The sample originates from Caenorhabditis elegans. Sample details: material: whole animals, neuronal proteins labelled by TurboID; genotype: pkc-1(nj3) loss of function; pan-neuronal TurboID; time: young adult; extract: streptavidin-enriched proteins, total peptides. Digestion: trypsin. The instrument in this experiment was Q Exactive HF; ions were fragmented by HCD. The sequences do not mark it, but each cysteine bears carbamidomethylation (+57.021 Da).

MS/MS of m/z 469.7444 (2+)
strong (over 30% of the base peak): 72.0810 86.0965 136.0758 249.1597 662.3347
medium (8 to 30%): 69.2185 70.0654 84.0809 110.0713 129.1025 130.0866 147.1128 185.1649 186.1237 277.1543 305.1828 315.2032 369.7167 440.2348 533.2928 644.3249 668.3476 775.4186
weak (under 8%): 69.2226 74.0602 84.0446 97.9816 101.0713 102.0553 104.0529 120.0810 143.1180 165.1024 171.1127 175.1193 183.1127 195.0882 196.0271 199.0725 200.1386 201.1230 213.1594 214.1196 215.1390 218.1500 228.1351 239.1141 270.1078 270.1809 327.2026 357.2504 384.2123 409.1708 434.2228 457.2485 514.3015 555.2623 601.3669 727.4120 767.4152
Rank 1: YIEVESAK
Confidence: very strong
Next best: nothing close
PTMs: none | Molecular formula: C42H67N9O15 | Calculated monoisotopic mass: 937.4757 Da | Matched intensity: 68% | Cleavages seen: 7 of 7 | Organism: Caenorhabditis elegans | Observed mass: 937.474 Da | Residues whose order the peaks leave open: none
Ions assigned: 136.0758 (imm(Y)); 86.0965 (imm(L/I)); 249.1597 (a2); 72.0810 (imm(V)); 662.3347 (y6); 129.1025 (y1-18); 84.0809 (imm(K-17)); 147.1128 (y1); 644.3249 (y6-18); 305.1828 (y3); 277.1543 (b2); 775.4186 (y7); 130.0866 (y1-17); 533.2928 (y5); 434.2228 (y4); 102.0553 (imm(E)); 218.1500 (y2); 84.0446 (imm(E-18)); 200.1386 (y2-18); 201.1230 (y2-17)
Probably mixed in: GLVLDHGAR, 2+, precursor 469.26. Ions: 171.1127 (b2); 175.1193 (y1); 270.1809 (b3); 440.2348 (y4); 555.2623 (y5); 668.3476 (y6); 767.4152 (y7)